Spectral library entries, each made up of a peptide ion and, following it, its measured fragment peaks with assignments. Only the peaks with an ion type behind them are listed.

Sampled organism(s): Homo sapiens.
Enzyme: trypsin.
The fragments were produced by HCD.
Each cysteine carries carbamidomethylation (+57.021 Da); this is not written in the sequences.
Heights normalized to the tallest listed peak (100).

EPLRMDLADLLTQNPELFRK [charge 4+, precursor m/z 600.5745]
101.071|15% "Q immonium"
102.055|11% "a1"
104.053|6% "M immonium"
120.081|92% "F immonium"
129.102|64% "y1-H2O"
130.086|6% "y1-NH3"
147.112|8% "y1"
159.076|4% "internal-AD-CO"
187.071|4% "internal-AD"
187.144|5% "internal-LT-CO"
197.128|6% "internal-LT-H2O"
199.107|7% "a2"
199.180|18% "internal-LL-CO"
201.123|29% "internal-DL-CO"
209.092|4% "b2-H2O"
212.102|6% "internal-NP"
215.138|9% "internal-LT"
227.102|9% "b2"
227.175|12% "internal-LL"
229.118|17% "internal-DL"
230.113|20% "internal-TQ"
233.165|6% "internal-LF-CO"
240.134|4% "b4-NH3++"
243.108|4% "internal-QN"
247.074|7% "internal-MD"
261.160|4% "internal-LF"
300.155|8% "internal-DLA"
303.213|4% "y2"
340.186|4% "b3"
342.203|4% "internal-DLL"
344.156|5% "internal-TQN"
395.232|8% "y6++"
403.175|12% "internal-RMD"
450.283|9% "y3"
478.276|24% "b4-H2O"
507.772|8% "y8-NH3++"
563.368|14% "y4"
566.811|10% "y9++"
609.316|5% "b5-H2O"
614.340|4% "y10-H2O++"
623.346|9% "y10++"
692.412|7% "y5"
724.343|100% "b6-H2O"
772.438|4% "y6-NH3"
789.461|56% "y6"
837.426|33% "b7-H2O"
886.475|8% "y7-NH3"
903.505|29% "y7"
908.460|5% "b8-H2O"
1014.539|7% "y8-NH3"
1023.492|38% "b9-H2O"
1031.564|11% "y8"
1041.505|6% "b9"
1132.610|14% "y9"
1136.570|5% "b10-H2O"
Confidence: high

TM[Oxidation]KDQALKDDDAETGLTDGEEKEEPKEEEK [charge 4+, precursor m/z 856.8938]
129.103|100% "y1-H2O"
130.087|8% "y1-NH3"
147.114|17% "y1"
159.077|8% "internal-TG"
185.092|20% "b2-CH4SO"
187.072|7% "internal-DA"
201.088|7% "internal-AE"
226.155|8% "internal-PK"
231.061|5% "internal-DD"
242.186|5% "internal-LK"
244.093|9% "internal-DQ"
249.091|29% "b2"
258.146|18% "y2-H2O"
272.161|7% "internal-TGL"
276.157|22% "y2"
302.099|4% "internal-DDA"
315.132|10% "internal-DQA"
316.115|6% "internal-DAE"
346.090|14% "internal-DDD"
355.200|7% "internal-EPK"
359.157|5% "internal-KDD"
387.187|20% "y3-H2O"
405.199|16% "y3"
417.126|8% "internal-DDDA"
428.215|10% "b4-CH4SO"
484.241|10% "internal-KEEP"
492.215|9% "b4"
516.233|12% "y4-H2O"
534.241|11% "y4"
613.283|10% "internal-PKEEE"
620.270|4% "b5"
627.307|4% "b6-CH4SO"
639.291|6% "b11++"
691.313|7% "b6"
730.845|9% "y12++"
739.329|6% "b13++"
740.399|8% "b7-CH4SO"
741.388|7% "y6-H2O"
759.391|51% "y6"
788.358|9% "y13++"
804.394|14% "b7"
838.879|10% "y14++"
870.421|9% "y7-H2O"
888.432|16% "y7"
923.935|10% "y16++"
974.459|10% "y17++"
999.465|9% "y8-H2O"
1017.469|18% "y8"
1145.571|10% "y9"
1146.572|10% "y9 isotope"
1189.528|8% "y21++"
1238.531|9% "y22-NH3++"
1274.611|15% "y10"
1442.661|8% "y12-H2O"
1460.675|16% "y12"
1575.707|6% "y13"
Confidence: high